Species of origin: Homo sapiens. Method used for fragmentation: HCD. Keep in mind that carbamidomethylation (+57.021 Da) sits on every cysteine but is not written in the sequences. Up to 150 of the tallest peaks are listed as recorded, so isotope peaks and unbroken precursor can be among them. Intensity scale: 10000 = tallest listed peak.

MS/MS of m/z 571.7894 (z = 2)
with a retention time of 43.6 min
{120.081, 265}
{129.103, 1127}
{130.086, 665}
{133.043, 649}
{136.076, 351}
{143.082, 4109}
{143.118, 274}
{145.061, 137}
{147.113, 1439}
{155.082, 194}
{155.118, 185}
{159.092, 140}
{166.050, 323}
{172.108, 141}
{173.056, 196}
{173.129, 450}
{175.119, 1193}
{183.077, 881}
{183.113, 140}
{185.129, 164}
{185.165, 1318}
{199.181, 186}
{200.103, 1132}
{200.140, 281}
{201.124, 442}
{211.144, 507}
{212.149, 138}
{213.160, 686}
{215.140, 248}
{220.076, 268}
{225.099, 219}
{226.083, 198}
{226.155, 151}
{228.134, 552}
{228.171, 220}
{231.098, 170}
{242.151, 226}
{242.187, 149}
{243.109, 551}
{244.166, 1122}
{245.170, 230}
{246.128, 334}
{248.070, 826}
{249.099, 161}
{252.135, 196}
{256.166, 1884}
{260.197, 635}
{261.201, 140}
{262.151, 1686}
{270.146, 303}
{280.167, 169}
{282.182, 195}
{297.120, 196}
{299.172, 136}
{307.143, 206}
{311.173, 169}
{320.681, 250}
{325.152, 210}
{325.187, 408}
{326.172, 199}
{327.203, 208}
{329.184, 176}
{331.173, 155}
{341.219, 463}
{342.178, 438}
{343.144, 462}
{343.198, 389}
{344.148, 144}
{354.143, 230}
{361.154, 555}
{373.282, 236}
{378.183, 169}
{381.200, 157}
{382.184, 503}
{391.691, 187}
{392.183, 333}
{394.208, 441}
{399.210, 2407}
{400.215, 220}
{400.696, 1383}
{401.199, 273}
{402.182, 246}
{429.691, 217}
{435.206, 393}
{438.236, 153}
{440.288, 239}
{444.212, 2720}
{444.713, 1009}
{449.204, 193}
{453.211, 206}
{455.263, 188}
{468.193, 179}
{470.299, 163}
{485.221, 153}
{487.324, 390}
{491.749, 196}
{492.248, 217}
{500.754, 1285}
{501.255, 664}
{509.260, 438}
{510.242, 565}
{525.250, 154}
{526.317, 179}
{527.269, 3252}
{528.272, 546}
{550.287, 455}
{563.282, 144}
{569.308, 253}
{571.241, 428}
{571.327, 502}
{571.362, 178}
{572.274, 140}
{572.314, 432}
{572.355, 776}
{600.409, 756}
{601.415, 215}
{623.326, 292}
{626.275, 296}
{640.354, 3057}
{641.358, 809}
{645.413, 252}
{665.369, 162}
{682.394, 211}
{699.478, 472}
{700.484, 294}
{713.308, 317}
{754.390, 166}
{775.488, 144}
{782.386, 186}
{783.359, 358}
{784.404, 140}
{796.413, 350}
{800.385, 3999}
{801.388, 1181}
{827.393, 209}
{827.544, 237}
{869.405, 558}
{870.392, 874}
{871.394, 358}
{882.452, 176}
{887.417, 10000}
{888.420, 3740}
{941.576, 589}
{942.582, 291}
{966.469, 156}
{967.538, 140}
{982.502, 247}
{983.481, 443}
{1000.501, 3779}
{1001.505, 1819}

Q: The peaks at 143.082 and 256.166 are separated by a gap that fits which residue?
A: The separation is 113.084, consistent with leucine or isoleucine (L/I) at residue mass 113.084.

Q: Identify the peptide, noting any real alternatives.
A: [+43.0058]-VLSCLQHSR (prob. 99%)

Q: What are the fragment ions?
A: 133.043 imm(C(cam)); 143.082 b1; 173.129 int LS-CO; 175.119 y1; 183.113 int LS-H2O; 201.124 int LS; 220.076 int SC-CO; 225.099 int HS; 228.171 a2; 242.151 int LQ; 248.070 int SC; 256.166 b2; 262.151 y2; 320.681 y5²⁺; 325.187 b3-H2O; 343.144 int LSC-H2O; 343.198 b3; 344.148 int LSC-H2O iso1; 361.154 int LSC; 381.200 y3-H2O; 382.184 y3-NH3; 391.691 y6-H2O²⁺; 392.183 y6-NH3²⁺; 399.210 y3; 400.215 y3 iso1; 400.696 y6²⁺; 401.199 y6²⁺ iso1; 402.182 int CLQ; 435.206 y7-H2O²⁺; 444.212 y7²⁺; 444.713 y7²⁺ iso1; 485.221 b4-H2O; 491.749 y8-H2O²⁺; 492.248 y8-H2O²⁺ iso1; 500.754 y8²⁺; 501.255 y8²⁺ iso1; 509.260 y4-H2O; 510.242 y4-NH3; 527.269 y4; 528.272 y4 iso1; 563.282 precursor-NH3²⁺; 623.326 y5-NH3; 640.354 y5; 641.358 y5 iso1; 783.359 y6-NH3; 800.385 y6; 801.388 y6 iso1; 869.405 y7-H2O; 870.392 y7-NH3; 871.394 y7-NH3 iso1; 887.417 y7; 888.420 y7 iso1; 983.481 y8-NH3; 1000.501 y8; 1001.505 y8 iso1

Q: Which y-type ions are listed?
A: y1, y2, y3, y4, y5, y6, y7 and y8.

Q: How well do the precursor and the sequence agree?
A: By calculation the m/z is 571.7904, which means an error of -1.7 ppm.